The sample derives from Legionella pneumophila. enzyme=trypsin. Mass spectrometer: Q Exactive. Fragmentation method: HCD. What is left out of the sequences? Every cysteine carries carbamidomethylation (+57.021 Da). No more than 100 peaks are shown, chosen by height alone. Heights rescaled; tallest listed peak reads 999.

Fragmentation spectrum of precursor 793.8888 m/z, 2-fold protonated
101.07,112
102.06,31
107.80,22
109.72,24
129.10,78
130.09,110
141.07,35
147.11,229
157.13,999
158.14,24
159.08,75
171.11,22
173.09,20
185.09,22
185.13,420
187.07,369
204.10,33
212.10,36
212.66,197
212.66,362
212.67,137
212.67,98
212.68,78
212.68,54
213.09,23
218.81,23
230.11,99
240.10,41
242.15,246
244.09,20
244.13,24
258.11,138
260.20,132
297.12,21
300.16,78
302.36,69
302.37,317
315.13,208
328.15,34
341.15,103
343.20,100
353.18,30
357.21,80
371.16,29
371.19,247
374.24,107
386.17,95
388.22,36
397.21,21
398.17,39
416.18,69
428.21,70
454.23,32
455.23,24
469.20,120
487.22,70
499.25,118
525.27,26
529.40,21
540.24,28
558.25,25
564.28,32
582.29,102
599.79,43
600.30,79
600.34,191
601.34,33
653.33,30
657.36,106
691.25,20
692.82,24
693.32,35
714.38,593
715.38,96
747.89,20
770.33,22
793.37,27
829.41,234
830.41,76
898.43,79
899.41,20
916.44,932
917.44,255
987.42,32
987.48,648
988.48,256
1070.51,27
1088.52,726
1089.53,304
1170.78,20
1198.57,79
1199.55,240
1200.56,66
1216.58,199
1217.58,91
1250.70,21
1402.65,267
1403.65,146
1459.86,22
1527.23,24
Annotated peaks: 157.13 [a2]; 916.44 [y9]; 1088.52 [y11]; 987.48 [y10]; 714.38 [y7]; 185.13 [b2]; 187.07 [int. GE]; 1089.53 [y11 isotope]; 1402.65 [y14]; 988.48 [y10 isotope]; 917.44 [y9 isotope]; 371.19 [b4]; 242.15 [b3]; 1199.55 [y12-NH3]; 829.41 [y8]; 147.11 [y1]; 315.13 [int. GEQ]; 1216.58 [y12]; 600.34 [y5]; 1403.65 [y14 isotope]; 258.11 [int. EQ]; 260.20 [y2]; 499.25 [b5]; 101.07 [Q immonium]; 130.09 [y1-NH3]; 374.24 [y3]; 657.36 [y6]; 341.15 [int. PEN]; 582.29 [b6-H2O]; 343.20 [a4]; 230.11 [int. QT]; 715.38 [y7 isotope]; 1217.58 [y12 isotope]; 357.21 [y3-NH3]; 600.30 [b6]; 898.43 [y9-H2O]; 1198.57 [y12-H2O]; 129.10 [y1-H2O]; 300.16 [int. IGE]; 830.41 [y8 isotope]; 159.08 [int. AS]; 428.21 [int. IGEQ]; 416.18 [int. GEQT]; 1200.56 [y12-NH3 isotope]; 599.79 [y12-H2O++]; 240.10 [int. EQ-H2O]; 398.17 [int. GPEN]; 212.10 [int. GGP]; 693.32 [y14-H2O++ isotope]; 141.07 [int. AS-H2O]; 601.34 [y5 isotope]; 454.23 [int. PENI]; 102.06 [E immonium]; 353.18 [b4-H2O]; 653.33 [b7-H2O]; 1070.51 [y11-H2O]; 692.82 [y14-H2O++]; 158.14 [a2 isotope]; 171.11 [int. IG]; 297.12 [int. GEQ-H2O]; 899.41 [y9-NH3]; 244.09 [int. EN]; 173.09 [int. TA]
What it could be:
* AIGEQTASDGGPENIK | 0.99
Elemental formula: C65H107N19O27
Matched intensity: 82%
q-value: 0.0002